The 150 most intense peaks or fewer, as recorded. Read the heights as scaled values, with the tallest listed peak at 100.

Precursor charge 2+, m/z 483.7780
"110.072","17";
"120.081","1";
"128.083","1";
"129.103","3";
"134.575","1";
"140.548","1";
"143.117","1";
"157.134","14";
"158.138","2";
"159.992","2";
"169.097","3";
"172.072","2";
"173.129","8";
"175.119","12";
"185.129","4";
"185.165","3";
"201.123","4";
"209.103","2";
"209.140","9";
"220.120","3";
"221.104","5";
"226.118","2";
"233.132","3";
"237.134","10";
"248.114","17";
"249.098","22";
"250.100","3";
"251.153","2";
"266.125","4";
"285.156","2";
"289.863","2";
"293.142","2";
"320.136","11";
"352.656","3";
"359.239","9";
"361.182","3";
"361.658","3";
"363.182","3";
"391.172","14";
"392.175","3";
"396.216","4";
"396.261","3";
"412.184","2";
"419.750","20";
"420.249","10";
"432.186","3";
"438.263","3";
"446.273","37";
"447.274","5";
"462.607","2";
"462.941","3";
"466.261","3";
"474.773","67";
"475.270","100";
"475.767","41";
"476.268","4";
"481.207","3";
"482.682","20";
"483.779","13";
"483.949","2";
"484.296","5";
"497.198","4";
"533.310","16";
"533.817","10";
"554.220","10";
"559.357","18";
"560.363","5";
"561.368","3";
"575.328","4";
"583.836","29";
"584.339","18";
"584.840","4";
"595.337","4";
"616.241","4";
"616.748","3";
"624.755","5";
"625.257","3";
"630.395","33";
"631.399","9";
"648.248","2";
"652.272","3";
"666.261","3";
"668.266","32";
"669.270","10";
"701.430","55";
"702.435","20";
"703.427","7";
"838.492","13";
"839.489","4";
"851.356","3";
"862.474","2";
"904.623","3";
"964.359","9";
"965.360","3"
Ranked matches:
* QHAALSALR 0.99
Chemical formula: C41H71N15O12
Theoretical neutral mass: 965.5407 Da
Intensity explained: 66%
Residues whose order the peaks leave open: A7-L8
Peak labels: 110.072: immonium H, 157.134: int AL-CO, 158.138: int AL-CO+i, 173.129: int LS-CO, 175.119: y1, 185.129: int AL, 201.123: int LS, 209.103: int HA, 248.114: b2-H2O, 249.098: b2-NH3, 250.100: b2-NH3+i, 266.125: b2, 320.136: b3-NH3, 359.239: y3, 391.172: b4-NH3, 392.175: b4-NH3+i, 419.750: y8^2, 420.249: y8^2+i, 446.273: y4, 447.274: y4+i, 474.773: precursor-H2O^2, 475.270: precursor-NH3^2, 475.767: precursor-NH3^2+i, 476.268: precursor-NH3^2+2i, 483.779: precursor^2, 559.357: y5, 560.363: y5+i, 561.368: y5+2i, 630.395: y6, 631.399: y6+i, 701.430: y7, 702.435: y7+i, 838.492: y8, 839.489: y8+i

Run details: The sample derives from Homo sapiens. The method of fragmentation was HCD.